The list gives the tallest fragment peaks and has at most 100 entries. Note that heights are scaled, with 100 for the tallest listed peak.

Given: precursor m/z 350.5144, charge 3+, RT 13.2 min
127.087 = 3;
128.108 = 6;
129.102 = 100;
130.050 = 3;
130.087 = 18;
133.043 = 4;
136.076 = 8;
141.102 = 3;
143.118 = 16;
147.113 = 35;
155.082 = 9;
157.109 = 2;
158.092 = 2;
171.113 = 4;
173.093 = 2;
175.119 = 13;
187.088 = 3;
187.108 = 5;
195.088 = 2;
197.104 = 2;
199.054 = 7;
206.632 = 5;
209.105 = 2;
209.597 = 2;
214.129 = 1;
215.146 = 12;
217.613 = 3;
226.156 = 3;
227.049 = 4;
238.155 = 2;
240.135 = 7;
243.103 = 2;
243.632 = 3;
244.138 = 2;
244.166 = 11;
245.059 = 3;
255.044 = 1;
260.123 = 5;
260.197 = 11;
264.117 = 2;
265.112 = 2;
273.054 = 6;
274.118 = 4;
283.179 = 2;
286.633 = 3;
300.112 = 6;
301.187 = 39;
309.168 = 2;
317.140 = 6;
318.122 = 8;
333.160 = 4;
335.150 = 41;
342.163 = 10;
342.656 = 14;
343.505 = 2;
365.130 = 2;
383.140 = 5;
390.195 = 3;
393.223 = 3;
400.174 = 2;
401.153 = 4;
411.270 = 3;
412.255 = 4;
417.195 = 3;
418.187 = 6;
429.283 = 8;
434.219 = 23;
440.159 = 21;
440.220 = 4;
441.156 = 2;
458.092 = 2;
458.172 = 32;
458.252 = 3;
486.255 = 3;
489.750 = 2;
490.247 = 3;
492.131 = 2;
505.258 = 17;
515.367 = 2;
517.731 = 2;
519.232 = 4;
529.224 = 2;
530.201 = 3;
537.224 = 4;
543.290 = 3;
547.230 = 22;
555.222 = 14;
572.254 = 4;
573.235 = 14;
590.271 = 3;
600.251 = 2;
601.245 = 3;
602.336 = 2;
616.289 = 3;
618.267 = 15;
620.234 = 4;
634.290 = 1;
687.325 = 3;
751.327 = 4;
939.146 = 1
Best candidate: AVKNM[+15.9949]DDIK
Match confidence: 90%
Modifications: oxidation on M5
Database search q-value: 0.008
Measured neutral mass: 1048.521 Da
Order not shown by the fragments: N4-M5
Labelled peaks: y1-H2O+ at 129.102, y1-NH3+ at 130.087, b3-H2O++ at 141.102, a2+ at 143.118, y1+ at 147.113, b2+ at 171.113, y2+ at 260.197, y7++ at 440.220, y8++ at 489.750, y4+ at 490.247, y6+ at 751.327

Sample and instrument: The sample analysed here came from Dicentrarchus labrax. The sample: material: blood serum. Digested with trypsin. Data acquired on Orbitrap Exploris 480.